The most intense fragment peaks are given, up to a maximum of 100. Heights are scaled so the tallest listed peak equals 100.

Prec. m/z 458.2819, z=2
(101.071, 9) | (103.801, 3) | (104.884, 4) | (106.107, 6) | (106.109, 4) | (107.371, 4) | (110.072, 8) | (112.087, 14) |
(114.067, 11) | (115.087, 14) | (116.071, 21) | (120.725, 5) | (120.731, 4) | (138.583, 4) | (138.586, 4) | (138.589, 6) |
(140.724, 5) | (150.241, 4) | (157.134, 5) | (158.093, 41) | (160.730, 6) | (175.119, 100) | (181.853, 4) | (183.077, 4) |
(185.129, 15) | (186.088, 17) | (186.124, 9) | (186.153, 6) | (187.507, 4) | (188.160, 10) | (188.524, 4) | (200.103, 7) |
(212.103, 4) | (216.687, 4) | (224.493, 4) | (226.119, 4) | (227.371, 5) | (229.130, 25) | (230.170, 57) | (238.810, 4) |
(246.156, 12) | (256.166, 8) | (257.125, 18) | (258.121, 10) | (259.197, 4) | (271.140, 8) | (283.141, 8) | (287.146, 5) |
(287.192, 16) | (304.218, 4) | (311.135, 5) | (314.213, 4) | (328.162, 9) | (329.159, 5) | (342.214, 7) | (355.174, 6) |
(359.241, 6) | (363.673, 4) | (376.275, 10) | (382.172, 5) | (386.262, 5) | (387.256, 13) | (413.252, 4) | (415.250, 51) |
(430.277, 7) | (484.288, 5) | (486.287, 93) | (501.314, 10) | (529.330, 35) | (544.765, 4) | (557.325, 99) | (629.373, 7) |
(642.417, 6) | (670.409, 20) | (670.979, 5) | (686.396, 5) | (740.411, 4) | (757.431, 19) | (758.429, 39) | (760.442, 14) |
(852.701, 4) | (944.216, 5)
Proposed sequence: (tmt)-GQAALAR - very high
Modified residues: a TMT 6/10/11-plex tag on the N-terminus
Calculated mass: 914.5501 Da
Mass error: -0.9 ppm
Intensity explained: 64%
Bonds covered: 6 of 6
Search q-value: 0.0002
Protein match: Large ribosomal subunit protein uL13 (RpL13A, Q9VNE9)
Location: 97-103
Neutral mass: 914.549 Da
Peak assignments: 101.07: Q immonium, 112.09: R-NH3 immonium, 157.13: int. AL-CO, 158.09: y(1)-NH3, 175.12: y(1), 185.13: int. AL, 200.10: int. QA, 229.13: y(2)-NH3, 230.17: tag ion, 246.16: y(2), 256.17: int. AAL, 259.20: a(1), 271.14: int. QAA, 287.19: b(1), 342.21: y(3)-NH3, 359.24: y(3), 387.26: a(2), 413.25: y(4)-NH3, 415.25: b(2), 430.28: y(4), 484.29: y(5)-NH3, 486.29: b(3), 501.31: y(5), 529.33: a(4), 557.33: b(4), 629.37: y(6), 642.42: a(5), 670.41: b(5)

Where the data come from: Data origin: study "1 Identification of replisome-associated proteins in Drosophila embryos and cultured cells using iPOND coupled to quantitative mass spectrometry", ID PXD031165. Sample from Drosophila melanogaster. Recorded for this sample: material: whole embryos; time: 3-5 h after egg laying (post-MZT); extract: iPOND streptavidin pull-down of EdU-labelled nascent chromatin; multiplexed conditions: EdU pulse and thymidine chase replicates. Digestion: trypsin. Fragmented by HCD.